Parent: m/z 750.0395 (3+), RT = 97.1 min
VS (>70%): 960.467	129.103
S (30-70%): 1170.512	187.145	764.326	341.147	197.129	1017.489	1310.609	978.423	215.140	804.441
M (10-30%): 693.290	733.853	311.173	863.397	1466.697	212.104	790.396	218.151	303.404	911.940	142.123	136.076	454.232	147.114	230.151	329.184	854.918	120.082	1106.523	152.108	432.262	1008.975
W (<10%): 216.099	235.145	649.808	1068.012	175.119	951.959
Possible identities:
  LTNPNEIGVGFKDVAGC[Carbamidomethyl]EEAK | very high
Mods: carbamidomethylation on C17; Calculated mass: 2247.0841 Da; Explained intensity: 80%; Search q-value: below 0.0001; Source protein: AFG3 like matrix AAA peptidase subunit 2, isoform A (Afg3l2, Q8T4G5); Species: Drosophila melanogaster; Measured neutral mass: 2247.097 Da
Peaks accounted for: [(147.114, "y1"), (218.151, "y2"), (693.290, "y6"), (764.326, "y7"), (863.397, "y8"), (978.423, "y9"), (1106.523, "y10"), (1310.609, "y12"), (1466.697, "y14"), (733.853, "y14(2+)"), (790.396, "y15(2+)"), (854.918, "y16(2+)"), (911.940, "y17(2+)"), (960.467, "y18(2+)"), (1017.489, "y19(2+)"), (1068.012, "y20(2+)"), (215.140, "b2"), (329.184, "b3"), (129.103, "y1-18"), (951.959, "y18-17(2+)"), (1008.975, "y19-17(2+)"), (197.129, "b2-18"), (311.173, "b3-18"), (187.145, "a2"), (212.104, "internal NP"), (216.099, "internal TN"), (341.147, "internal PNE"), (432.262, "internal VGFK"), (454.232, "internal PNEI"), (120.082, "imm. F")]

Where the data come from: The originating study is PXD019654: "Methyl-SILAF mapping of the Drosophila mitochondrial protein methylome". Taxon: Drosophila melanogaster. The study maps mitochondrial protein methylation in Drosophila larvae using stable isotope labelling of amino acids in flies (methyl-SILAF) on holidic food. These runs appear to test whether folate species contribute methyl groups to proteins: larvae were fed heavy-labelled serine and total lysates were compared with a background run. enzyme=trypsin. Precursor fragmentation: HCD.